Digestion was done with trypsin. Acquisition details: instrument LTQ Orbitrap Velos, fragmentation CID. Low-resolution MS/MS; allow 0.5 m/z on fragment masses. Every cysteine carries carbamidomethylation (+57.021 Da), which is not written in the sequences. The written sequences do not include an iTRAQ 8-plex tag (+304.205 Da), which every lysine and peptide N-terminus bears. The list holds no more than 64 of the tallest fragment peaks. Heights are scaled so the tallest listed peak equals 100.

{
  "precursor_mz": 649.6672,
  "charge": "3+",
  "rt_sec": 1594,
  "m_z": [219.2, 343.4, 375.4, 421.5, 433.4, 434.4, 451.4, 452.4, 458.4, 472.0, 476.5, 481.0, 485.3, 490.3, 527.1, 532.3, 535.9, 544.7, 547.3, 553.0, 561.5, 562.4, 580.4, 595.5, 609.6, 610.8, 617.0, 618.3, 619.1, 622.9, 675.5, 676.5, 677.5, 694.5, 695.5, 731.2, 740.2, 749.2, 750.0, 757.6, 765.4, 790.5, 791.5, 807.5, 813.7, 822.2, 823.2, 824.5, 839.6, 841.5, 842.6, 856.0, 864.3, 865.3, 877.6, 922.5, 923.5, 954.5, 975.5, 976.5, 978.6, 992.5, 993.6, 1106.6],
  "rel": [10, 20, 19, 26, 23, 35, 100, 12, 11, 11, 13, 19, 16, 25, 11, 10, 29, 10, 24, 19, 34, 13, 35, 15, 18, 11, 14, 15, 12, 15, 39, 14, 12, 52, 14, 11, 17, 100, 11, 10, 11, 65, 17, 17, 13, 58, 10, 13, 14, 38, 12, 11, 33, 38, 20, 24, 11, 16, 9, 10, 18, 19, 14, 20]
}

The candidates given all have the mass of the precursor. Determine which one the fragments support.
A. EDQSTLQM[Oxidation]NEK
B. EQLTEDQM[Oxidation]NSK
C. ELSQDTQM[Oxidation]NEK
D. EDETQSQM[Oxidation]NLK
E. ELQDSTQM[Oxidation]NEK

Which one? E, ELQDSTQM[Oxidation]NEK.

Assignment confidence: 0.99
Ions assigned: y1 +K = 451.4 | y2 +E = 580.4 | y3 +N = 694.5 | y4 +M[Oxidation] = 841.5 | y4²⁺ = 421.5 | y5²⁺ +Q = 485.3 | y6²⁺ +T = 535.9 | y10²⁺ = 757.6 | b1 +E = 434.4 | b2 +L = 547.3 | b3 +Q = 675.5 | b4 +D = 790.5 | b5 +S = 877.6 | b6 +T = 978.6 | b7 +Q = 1106.6 | b10²⁺ +M[Oxidation]NE = 749.2 | y1-H2O = 433.4 | y4-NH3 = 824.5 | b6-H2O²⁺ = 481.0 | y1 isotope = 452.4 | y3 isotope = 695.5 | b4 isotope = 791.5 | y4 isotope = 842.6